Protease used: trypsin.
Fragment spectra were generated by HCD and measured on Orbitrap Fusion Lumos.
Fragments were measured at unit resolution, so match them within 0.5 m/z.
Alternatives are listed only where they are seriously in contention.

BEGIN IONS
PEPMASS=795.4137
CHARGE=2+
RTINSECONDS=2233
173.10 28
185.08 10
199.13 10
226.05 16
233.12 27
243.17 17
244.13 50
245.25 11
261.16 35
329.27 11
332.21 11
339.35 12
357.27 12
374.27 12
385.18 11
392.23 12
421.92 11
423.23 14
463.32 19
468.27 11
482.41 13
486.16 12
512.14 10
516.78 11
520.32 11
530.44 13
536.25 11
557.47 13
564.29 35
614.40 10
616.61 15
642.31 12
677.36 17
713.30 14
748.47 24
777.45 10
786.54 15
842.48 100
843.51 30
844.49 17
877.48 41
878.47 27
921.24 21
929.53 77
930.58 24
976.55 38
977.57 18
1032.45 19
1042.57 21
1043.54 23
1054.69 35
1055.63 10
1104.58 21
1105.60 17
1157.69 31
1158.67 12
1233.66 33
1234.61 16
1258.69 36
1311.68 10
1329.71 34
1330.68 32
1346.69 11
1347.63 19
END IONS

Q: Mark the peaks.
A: 842.48 = b(8) | 244.13 = b(3) | 877.48 = y(8) | 976.55 = y(9) | 564.29 = y(5) | 1329.71 = y(12)-17 | 1233.66 = y(11) | 1330.68 = y(12)-17 isotope | 843.51 = b(8) isotope | 173.10 = b(2) | 878.47 = y(8) isotope | 748.47 = y(7) | 1104.58 = y(10) | 463.32 = y(4) | 977.57 = y(9) isotope | 1105.60 = y(10) isotope | 677.36 = y(6) | 1234.61 = y(11) isotope | 786.54 = precursor-18^2 | 713.30 = b(7) | 486.16 = b(5) | 357.27 = b(4) | 329.27 = a(4) | 468.27 = b(5)-18 | 332.21 = y(3)-17 | 1346.69 = y(12) | 614.40 = b(6)

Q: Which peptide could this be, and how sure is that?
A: TAALEQVEAITNMAK
Estimated confidence: 99%

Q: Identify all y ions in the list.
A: y4, y5, y6, y7, y8, y9, y10, y11 and y12.